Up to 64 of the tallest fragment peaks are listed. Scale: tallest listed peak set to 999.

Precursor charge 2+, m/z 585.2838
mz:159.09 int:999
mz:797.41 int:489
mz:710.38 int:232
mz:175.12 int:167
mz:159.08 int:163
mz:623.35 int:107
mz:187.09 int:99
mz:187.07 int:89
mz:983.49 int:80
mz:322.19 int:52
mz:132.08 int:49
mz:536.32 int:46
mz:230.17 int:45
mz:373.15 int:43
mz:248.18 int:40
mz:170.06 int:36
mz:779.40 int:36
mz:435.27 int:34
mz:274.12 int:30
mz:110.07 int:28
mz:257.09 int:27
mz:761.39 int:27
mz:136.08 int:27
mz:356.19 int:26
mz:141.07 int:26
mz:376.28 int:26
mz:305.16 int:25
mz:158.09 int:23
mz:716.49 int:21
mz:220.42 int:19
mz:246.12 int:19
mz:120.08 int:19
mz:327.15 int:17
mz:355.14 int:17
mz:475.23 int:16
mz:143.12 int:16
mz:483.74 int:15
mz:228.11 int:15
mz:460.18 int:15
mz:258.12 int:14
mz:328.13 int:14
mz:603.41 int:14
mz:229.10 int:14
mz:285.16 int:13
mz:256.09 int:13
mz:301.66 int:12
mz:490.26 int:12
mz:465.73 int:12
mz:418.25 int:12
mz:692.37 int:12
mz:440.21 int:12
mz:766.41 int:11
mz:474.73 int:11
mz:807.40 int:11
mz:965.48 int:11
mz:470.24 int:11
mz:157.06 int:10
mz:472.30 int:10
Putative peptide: DAWSSSTLFR
ID confidence: almost certain, 99%
PTMs: none
Elemental formula: C52H76N14O17
Calculated mass: 1168.5513 Da
Bonds covered: 8 of 9
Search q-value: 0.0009
Neutral mass: 1168.553 Da
Stretches of unproven order: D1-A2
Assignments: 175.12 (y1+ +R), 322.19 (y2+ +F), 435.27 (y3+ +L), 536.32 (y4+ +T), 623.35 (y5+ +S), 710.38 (y6+ +S), 797.41 (y7+ +S), 983.49 (y8+ +W), 187.07 (b2+ +DA), 373.15 (b3+ +W), 460.18 (b4+ +S), 158.09 (y1-NH3+), 305.16 (y2-NH3+), 418.25 (y3-NH3+), 692.37 (y6-H2O+), 779.40 (y7-H2O+), 965.48 (y8-H2O+), 483.74 (y8-NH3++), 355.14 (b3-H2O+), 159.08 (a2+), 246.12 (int. WS-CO), 258.12 (int. AW), 274.12 (int. WS), 120.08 (F immonium), 159.09 (W immonium)

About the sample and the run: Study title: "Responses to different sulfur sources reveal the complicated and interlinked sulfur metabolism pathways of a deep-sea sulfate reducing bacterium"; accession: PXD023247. Biological source: Oceanidesulfovibrio marinus. The sample: run type: fraction series; strain: CS1; material: cells. The protease here was trypsin. The peptide ions were fragmented by HCD; the mass spectrometer was Q Exactive Plus.